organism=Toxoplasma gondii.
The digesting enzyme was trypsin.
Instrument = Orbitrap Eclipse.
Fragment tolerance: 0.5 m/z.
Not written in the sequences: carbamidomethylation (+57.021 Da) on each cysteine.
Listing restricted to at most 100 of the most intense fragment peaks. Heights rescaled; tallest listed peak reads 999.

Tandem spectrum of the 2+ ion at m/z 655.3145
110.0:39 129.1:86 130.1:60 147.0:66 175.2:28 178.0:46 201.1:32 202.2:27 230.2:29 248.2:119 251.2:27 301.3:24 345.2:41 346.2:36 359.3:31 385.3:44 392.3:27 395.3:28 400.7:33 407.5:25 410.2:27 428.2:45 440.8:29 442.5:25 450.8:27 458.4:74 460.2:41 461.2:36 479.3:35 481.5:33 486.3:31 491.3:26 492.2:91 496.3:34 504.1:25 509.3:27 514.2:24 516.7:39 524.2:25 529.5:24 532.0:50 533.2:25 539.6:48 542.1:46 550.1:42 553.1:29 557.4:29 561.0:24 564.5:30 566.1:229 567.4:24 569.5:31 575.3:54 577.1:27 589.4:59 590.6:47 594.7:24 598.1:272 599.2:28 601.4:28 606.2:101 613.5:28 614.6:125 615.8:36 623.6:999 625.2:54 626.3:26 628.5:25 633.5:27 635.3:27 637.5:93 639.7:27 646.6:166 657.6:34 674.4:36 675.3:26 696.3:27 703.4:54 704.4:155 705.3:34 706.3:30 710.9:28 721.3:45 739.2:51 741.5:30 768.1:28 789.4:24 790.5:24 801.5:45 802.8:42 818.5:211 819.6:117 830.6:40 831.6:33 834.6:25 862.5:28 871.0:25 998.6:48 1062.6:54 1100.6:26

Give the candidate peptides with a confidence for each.
DLRGFDNPM[Oxidation]TK, probability 0.99

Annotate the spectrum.
129.1  y1-H2O
201.1  a2
230.2  y2-H2O
248.2  y2
385.3  b3
395.3  y3
492.2  y4
598.1  y10++
606.2  y5
646.6  prec-H2O++
703.4  y6-H2O
704.4  b6
705.3  b6 13C
721.3  y6
818.5  b7
819.6  b7 13C

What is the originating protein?
TIM14 (TGME49_202810, S8F640), residues 74 to 84.

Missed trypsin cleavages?
It contains 1, located after R3.

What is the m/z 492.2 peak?
The m/z 492.2 peak is y4, meaning the last 4 residues (PMTK), charge 1+.

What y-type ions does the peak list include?
y2, y3, y4, y5, y6 and y10.